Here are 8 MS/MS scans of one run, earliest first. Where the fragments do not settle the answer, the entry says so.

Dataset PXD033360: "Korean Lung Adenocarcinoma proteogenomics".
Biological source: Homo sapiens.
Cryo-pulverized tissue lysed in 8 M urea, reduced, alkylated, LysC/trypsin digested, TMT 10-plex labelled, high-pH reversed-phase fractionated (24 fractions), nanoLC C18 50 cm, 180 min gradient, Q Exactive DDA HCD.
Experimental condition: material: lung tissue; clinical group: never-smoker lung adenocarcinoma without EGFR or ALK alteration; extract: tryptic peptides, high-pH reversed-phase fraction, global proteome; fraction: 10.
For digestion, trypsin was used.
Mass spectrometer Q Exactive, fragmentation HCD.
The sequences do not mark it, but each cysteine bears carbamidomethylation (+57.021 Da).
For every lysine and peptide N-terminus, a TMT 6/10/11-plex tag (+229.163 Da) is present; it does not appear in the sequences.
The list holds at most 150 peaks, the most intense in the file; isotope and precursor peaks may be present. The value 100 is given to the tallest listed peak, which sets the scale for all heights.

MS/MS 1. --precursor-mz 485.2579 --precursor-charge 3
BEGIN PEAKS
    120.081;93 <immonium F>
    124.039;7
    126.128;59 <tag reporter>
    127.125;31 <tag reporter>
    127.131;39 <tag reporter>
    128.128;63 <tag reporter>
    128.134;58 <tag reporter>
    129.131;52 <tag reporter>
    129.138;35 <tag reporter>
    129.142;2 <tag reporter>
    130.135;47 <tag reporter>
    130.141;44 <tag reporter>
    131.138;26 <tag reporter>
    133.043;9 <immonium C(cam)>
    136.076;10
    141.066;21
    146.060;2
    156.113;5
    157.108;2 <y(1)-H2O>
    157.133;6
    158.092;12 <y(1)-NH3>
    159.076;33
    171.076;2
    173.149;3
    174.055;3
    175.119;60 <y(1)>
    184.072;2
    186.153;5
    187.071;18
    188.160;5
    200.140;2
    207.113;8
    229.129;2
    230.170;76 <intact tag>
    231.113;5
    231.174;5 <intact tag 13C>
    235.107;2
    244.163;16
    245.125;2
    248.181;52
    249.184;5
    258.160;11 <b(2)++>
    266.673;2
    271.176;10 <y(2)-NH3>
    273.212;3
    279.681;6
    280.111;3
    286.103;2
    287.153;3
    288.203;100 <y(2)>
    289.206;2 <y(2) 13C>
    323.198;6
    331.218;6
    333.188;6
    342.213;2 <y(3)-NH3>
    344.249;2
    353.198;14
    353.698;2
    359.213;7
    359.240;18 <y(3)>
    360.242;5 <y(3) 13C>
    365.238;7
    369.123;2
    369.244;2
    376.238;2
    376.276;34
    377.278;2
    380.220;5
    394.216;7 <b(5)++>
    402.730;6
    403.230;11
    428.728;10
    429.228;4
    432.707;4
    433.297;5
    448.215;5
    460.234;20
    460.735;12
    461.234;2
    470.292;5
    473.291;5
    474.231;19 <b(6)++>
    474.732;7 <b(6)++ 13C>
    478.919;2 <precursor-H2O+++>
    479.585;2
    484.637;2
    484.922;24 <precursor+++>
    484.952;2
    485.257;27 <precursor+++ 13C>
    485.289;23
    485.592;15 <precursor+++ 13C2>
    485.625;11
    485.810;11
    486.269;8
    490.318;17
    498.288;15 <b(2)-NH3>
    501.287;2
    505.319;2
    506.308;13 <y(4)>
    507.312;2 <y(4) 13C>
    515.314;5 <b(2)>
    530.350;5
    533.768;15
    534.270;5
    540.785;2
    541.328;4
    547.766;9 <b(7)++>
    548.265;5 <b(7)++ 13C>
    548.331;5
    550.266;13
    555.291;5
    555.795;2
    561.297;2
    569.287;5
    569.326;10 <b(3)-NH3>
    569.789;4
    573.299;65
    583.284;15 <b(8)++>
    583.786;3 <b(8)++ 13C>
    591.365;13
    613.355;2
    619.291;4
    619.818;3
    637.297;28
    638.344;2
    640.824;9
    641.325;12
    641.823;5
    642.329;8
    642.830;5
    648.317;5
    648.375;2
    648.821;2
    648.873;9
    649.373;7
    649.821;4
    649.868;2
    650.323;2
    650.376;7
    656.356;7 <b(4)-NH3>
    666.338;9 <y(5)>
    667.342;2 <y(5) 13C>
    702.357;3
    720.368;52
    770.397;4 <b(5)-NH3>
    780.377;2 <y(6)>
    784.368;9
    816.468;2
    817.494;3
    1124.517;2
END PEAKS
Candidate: REASNCFAIR at M+1 0.99
PTMs: only the fixed ones
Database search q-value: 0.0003

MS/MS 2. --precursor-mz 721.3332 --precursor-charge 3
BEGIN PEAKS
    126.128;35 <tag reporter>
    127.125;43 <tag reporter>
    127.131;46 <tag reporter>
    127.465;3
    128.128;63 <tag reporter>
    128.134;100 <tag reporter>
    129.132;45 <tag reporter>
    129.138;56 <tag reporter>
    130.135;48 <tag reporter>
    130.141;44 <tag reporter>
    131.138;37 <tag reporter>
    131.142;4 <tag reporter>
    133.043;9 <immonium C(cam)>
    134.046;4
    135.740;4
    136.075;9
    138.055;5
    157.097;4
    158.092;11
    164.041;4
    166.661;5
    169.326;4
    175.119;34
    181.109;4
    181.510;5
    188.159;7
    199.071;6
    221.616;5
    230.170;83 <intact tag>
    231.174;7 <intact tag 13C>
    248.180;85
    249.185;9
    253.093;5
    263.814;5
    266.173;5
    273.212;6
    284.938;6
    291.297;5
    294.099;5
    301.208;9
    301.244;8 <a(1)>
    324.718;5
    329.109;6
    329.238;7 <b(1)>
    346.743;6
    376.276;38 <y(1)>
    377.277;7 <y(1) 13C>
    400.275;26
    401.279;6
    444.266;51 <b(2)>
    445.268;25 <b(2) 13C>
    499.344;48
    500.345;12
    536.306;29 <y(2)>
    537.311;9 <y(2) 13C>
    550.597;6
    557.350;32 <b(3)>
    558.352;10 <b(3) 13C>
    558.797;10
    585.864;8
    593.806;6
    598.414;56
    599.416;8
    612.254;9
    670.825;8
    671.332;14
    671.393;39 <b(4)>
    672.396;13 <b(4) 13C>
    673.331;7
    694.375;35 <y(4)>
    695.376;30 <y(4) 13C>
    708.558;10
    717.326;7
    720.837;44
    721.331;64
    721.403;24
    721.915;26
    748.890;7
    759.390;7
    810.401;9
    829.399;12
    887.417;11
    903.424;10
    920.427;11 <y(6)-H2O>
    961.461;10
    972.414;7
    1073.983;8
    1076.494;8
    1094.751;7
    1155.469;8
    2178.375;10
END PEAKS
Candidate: VDINCEDM(ox)EDGTCK at M+2 0.90
PTMs: oxidation on M8
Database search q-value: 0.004

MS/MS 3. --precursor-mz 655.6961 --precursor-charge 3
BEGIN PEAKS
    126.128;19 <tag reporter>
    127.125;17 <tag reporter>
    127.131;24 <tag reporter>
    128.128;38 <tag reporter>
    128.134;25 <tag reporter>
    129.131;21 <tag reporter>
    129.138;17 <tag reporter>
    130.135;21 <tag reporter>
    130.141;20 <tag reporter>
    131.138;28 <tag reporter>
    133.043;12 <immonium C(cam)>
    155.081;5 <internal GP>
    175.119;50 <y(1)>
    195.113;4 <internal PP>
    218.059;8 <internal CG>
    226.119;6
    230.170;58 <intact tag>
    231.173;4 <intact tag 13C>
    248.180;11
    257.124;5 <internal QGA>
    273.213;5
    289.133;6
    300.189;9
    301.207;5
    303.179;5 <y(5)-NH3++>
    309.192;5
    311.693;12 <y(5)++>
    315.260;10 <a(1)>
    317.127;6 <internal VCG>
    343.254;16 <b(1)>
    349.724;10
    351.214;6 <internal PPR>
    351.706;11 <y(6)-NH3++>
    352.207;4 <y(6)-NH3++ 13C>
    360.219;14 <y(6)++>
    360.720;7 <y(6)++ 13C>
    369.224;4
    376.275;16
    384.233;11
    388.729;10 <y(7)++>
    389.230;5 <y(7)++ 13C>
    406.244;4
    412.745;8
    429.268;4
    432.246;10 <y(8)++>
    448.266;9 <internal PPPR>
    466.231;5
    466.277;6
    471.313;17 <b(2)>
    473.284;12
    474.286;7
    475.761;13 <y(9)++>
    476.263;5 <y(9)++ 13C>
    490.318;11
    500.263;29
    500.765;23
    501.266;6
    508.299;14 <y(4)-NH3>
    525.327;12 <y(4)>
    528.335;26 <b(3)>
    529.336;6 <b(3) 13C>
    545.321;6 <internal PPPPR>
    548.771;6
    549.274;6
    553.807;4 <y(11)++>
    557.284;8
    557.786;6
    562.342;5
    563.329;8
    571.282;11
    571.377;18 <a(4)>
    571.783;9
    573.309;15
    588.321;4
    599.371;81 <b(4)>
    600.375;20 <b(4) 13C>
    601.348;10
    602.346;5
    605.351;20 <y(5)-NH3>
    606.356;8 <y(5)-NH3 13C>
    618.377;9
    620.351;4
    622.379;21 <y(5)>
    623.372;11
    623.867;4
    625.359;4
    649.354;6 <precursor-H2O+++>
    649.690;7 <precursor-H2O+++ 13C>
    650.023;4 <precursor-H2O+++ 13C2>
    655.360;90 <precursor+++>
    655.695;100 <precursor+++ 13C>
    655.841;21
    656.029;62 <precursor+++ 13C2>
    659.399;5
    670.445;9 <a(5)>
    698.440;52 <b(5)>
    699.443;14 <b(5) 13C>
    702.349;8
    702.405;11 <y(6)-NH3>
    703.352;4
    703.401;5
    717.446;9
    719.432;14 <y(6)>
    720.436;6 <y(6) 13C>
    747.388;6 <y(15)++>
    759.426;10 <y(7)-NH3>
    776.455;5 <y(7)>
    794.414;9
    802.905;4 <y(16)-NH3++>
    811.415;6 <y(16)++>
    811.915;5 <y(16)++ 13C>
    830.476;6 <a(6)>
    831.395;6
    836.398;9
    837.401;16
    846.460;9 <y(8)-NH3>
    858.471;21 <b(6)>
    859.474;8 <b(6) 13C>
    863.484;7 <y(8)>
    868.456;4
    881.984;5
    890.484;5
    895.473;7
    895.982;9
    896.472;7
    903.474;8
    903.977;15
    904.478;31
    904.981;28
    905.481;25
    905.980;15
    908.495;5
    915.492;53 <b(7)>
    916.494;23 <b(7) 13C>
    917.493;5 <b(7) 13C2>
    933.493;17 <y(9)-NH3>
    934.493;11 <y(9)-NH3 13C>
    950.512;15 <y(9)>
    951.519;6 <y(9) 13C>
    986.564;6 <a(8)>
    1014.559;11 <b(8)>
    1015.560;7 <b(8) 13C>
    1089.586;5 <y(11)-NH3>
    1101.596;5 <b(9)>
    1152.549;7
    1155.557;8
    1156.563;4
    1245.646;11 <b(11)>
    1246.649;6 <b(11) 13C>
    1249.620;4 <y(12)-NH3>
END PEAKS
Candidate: LQGAVCGVSSGPPPPRR at M+1 0.99
PTMs: only the fixed ones
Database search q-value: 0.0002

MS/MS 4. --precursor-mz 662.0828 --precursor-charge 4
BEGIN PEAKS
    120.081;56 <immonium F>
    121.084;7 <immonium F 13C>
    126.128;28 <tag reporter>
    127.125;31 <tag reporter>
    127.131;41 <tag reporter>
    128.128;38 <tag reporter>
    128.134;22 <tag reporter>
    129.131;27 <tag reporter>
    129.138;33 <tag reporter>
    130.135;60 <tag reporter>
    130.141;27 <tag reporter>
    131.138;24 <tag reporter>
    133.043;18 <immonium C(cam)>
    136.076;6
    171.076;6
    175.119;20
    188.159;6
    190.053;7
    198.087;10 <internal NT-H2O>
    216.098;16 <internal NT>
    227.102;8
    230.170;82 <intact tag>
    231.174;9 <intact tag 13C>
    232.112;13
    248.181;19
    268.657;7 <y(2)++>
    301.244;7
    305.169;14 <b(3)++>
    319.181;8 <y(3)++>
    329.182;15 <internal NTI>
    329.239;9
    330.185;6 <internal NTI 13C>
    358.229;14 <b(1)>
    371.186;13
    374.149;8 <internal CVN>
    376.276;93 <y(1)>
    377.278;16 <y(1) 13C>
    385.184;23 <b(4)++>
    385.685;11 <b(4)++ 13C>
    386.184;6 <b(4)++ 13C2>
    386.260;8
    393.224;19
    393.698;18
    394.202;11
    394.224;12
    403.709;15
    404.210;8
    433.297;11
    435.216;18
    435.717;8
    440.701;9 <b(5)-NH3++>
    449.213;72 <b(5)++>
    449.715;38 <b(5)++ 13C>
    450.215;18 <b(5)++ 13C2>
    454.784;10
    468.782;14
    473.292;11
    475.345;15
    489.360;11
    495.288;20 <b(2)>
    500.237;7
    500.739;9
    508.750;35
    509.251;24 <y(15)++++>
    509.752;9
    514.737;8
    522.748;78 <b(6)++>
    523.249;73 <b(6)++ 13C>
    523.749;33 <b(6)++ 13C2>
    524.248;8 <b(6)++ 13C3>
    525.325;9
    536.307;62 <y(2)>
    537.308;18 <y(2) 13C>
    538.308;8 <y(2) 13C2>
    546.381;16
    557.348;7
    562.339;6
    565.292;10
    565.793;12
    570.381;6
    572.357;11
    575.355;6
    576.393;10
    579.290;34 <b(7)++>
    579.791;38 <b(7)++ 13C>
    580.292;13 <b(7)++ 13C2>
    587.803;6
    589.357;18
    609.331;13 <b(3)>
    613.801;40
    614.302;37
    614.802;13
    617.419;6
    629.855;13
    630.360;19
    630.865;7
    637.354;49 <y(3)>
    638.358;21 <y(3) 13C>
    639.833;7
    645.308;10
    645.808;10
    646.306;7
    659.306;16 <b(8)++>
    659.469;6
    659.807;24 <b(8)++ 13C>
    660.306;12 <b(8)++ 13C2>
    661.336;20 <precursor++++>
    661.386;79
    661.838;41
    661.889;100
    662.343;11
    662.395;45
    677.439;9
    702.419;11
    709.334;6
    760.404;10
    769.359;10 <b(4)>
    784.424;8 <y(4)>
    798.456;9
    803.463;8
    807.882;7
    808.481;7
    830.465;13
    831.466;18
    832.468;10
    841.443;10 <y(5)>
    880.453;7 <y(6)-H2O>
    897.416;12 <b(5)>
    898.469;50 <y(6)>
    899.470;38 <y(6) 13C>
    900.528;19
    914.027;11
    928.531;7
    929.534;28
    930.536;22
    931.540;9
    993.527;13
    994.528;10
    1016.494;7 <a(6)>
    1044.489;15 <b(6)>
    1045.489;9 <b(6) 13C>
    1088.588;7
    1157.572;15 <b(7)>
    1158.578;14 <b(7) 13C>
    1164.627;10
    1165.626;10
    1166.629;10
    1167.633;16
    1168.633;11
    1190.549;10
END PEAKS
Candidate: QHNCQFLCVNTIGGFTCK at M+3 0.85; QHNCQFLCVNTLGGFTCK at M+3 0.10
The sequence fits with Ile and with Leu.
PTMs: only the fixed ones
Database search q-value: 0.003

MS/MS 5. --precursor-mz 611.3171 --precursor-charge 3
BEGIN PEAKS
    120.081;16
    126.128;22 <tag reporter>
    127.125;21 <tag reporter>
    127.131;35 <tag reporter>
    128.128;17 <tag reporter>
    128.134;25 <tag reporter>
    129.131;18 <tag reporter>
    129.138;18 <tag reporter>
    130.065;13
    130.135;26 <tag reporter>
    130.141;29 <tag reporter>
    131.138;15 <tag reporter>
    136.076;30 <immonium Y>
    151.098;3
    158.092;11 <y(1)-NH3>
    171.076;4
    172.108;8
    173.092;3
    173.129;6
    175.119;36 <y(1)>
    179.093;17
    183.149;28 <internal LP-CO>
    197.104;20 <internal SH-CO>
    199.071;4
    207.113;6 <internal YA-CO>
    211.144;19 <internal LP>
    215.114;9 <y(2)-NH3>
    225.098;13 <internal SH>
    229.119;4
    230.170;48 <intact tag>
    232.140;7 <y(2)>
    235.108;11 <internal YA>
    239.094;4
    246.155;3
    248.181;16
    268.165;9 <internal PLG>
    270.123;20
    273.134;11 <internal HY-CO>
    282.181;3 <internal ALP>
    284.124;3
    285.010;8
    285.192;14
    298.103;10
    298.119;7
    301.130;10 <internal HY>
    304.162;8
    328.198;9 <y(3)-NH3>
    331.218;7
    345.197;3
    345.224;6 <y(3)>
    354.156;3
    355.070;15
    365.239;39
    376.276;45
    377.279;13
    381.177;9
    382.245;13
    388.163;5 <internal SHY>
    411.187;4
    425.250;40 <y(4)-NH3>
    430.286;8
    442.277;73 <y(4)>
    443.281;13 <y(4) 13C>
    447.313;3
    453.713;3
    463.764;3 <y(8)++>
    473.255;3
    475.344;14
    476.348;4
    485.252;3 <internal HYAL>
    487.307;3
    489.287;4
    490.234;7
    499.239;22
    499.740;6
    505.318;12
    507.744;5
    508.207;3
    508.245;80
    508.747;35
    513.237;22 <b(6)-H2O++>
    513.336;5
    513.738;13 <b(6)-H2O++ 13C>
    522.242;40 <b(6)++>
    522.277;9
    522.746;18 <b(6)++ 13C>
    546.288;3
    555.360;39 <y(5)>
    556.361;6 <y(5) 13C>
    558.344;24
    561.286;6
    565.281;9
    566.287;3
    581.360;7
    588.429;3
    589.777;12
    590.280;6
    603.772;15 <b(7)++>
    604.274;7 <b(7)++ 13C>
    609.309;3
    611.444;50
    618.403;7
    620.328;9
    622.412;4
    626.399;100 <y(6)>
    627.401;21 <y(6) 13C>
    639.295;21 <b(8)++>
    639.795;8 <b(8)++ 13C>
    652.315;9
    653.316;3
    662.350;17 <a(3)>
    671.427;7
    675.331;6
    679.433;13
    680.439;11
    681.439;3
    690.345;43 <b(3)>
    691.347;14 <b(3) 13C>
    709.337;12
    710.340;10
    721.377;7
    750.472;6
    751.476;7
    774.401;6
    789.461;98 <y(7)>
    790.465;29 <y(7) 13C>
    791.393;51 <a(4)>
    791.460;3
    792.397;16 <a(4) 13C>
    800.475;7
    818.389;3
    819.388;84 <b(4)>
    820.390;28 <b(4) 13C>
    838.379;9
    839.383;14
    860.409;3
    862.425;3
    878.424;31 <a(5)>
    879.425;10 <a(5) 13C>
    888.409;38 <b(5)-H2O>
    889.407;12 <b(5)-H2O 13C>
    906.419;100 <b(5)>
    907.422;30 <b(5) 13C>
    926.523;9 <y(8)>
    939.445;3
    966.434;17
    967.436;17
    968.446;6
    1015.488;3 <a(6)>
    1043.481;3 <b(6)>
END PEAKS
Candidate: Q(-nh3)WYESHYALPLGR 0.70; other 0.30

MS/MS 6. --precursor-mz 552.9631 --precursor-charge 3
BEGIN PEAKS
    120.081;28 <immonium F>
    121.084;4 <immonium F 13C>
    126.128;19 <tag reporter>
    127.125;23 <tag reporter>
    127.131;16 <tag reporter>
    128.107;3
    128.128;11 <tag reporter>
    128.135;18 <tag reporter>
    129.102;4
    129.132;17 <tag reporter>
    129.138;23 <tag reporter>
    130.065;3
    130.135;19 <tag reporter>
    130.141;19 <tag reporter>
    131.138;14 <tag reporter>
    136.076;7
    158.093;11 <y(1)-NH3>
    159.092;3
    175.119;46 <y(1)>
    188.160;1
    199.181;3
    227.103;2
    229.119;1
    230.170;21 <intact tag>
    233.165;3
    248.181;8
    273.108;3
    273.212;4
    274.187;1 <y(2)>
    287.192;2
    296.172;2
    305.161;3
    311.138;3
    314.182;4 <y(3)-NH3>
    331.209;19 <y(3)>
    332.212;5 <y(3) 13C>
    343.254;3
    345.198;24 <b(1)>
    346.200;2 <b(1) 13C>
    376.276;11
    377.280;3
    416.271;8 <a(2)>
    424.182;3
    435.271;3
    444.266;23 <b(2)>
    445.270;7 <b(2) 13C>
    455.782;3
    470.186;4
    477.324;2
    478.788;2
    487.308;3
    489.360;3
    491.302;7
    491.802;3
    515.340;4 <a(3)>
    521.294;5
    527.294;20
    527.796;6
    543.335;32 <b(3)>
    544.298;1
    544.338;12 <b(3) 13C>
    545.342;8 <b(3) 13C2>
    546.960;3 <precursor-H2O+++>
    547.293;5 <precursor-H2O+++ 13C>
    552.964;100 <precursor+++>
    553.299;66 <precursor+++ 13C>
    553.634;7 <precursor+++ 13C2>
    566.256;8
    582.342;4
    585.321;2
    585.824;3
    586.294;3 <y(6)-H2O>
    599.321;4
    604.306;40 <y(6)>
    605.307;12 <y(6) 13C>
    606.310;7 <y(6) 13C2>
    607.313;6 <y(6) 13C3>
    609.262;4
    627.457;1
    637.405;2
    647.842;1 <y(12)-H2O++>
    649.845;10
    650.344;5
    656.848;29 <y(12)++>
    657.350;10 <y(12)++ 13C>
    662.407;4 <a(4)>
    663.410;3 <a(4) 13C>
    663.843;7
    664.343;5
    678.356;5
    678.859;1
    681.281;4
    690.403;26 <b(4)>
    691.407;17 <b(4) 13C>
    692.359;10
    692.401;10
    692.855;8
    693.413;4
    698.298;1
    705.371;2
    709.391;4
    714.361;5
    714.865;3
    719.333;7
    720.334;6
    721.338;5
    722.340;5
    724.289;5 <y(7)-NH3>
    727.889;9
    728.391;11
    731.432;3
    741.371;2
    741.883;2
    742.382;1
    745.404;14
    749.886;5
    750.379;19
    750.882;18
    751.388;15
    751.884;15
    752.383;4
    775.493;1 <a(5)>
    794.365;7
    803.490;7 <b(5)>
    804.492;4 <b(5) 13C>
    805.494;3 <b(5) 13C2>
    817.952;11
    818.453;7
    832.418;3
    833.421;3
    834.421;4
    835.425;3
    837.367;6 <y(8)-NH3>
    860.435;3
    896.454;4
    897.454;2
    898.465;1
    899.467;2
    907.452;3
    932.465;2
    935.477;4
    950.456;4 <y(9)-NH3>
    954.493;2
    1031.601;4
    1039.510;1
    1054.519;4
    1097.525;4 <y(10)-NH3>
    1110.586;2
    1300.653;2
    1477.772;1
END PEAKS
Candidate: DVVFLLDGSEGVR and a sodium ion in place of a proton (+21.982 Da), position not fixed by the fragments 0.90

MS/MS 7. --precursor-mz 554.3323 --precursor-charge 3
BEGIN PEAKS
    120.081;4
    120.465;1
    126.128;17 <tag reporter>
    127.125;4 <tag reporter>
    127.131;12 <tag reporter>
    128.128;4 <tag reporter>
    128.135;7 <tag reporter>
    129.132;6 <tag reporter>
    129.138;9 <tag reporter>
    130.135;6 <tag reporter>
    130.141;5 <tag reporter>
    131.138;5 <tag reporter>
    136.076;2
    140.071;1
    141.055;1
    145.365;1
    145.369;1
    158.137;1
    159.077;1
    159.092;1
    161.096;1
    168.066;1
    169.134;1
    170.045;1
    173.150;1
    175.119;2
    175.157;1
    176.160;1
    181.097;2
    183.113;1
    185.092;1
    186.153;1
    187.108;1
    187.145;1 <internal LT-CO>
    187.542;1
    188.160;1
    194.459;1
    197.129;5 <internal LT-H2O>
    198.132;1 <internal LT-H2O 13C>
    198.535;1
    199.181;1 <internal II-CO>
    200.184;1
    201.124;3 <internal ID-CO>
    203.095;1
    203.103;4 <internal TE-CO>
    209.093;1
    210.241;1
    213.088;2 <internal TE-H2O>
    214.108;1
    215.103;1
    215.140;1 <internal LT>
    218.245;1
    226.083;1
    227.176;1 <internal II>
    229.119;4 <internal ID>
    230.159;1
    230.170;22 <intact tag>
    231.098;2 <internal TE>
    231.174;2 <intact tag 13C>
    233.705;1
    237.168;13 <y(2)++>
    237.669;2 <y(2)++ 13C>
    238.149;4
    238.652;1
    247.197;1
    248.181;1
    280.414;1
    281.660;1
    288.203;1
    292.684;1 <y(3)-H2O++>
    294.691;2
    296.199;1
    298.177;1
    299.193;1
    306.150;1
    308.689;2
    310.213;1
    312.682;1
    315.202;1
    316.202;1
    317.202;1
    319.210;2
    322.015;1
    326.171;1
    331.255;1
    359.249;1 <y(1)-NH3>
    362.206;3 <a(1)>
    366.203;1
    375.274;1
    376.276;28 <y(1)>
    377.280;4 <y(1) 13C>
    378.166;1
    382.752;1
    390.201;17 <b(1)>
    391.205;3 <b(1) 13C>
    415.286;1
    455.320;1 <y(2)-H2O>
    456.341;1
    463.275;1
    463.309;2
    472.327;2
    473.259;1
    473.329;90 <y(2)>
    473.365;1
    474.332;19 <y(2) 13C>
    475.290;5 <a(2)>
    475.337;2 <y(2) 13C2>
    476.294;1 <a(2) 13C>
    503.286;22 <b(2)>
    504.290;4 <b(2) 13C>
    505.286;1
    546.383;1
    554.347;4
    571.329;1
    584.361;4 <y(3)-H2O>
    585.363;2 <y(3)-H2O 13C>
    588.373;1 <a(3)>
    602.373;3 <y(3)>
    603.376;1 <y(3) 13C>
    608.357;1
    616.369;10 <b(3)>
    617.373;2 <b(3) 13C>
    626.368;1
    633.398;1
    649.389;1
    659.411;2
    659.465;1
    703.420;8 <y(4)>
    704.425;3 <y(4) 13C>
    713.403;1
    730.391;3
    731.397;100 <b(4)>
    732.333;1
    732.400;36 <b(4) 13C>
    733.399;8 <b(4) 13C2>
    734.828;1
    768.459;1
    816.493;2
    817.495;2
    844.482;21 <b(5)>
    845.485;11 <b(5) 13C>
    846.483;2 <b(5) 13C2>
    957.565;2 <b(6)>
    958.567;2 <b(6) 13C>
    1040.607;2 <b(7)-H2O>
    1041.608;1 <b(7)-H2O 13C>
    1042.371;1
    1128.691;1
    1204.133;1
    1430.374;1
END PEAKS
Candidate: CIIDILTEPK at M+1 0.99
PTMs: only the fixed ones
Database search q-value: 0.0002

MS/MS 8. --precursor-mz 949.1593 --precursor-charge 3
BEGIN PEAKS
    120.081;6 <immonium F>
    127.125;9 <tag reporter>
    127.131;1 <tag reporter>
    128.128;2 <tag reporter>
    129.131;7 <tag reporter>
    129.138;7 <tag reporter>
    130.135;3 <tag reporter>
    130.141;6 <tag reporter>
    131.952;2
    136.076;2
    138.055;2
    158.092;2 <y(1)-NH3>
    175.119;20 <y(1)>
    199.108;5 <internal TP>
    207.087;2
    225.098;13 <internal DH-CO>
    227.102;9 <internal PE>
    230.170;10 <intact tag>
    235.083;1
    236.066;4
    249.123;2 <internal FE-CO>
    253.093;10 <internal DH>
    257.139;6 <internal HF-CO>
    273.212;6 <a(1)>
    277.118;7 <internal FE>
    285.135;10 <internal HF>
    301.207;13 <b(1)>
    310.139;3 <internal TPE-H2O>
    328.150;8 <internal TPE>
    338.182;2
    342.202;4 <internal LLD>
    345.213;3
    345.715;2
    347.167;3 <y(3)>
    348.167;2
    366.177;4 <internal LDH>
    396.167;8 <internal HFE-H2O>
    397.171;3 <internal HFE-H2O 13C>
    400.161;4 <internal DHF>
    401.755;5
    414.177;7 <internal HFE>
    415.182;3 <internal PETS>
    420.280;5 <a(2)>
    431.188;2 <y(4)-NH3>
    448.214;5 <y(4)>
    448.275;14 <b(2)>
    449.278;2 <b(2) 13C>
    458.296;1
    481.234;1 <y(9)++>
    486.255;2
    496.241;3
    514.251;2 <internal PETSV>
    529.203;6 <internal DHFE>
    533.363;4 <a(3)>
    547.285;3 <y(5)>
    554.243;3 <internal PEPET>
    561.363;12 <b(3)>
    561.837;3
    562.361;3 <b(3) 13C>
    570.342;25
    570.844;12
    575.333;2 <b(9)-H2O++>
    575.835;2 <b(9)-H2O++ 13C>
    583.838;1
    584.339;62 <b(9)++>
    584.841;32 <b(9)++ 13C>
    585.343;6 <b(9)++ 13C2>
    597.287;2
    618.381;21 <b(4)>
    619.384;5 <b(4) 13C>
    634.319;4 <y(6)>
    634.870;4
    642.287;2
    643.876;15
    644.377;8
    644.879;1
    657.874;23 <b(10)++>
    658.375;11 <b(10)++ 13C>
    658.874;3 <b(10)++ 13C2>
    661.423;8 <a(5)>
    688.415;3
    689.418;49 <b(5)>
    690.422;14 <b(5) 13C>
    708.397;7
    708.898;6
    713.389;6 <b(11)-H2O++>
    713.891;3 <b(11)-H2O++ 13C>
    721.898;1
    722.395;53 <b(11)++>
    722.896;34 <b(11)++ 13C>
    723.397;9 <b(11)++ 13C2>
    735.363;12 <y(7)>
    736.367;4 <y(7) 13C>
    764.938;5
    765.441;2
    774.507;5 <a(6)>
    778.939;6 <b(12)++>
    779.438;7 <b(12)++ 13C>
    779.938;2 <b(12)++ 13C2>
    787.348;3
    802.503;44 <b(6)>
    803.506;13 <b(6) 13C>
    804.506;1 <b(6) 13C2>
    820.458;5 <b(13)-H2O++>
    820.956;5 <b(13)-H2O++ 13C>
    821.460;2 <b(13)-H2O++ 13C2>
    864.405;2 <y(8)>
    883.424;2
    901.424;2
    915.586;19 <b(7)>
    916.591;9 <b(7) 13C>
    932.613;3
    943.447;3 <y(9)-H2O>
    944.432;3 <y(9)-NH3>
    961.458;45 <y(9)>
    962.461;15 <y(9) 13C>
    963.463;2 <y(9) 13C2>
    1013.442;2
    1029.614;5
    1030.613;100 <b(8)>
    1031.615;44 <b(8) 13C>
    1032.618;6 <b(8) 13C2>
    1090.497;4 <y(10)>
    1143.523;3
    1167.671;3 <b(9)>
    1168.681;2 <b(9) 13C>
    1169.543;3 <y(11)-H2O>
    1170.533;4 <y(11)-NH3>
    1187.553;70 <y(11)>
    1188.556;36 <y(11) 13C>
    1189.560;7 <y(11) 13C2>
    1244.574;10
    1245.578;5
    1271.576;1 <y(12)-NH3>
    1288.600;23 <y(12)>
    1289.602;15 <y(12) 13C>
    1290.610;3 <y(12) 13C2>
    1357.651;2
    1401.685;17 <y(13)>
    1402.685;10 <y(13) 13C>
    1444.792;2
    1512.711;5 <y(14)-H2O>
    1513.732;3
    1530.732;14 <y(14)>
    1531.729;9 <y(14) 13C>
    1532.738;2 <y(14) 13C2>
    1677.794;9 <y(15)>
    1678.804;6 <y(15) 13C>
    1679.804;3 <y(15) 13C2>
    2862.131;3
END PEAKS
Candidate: AFLGALLDHFEITPEPETSVTGDR at M+1 0.99
PTMs: only the fixed ones
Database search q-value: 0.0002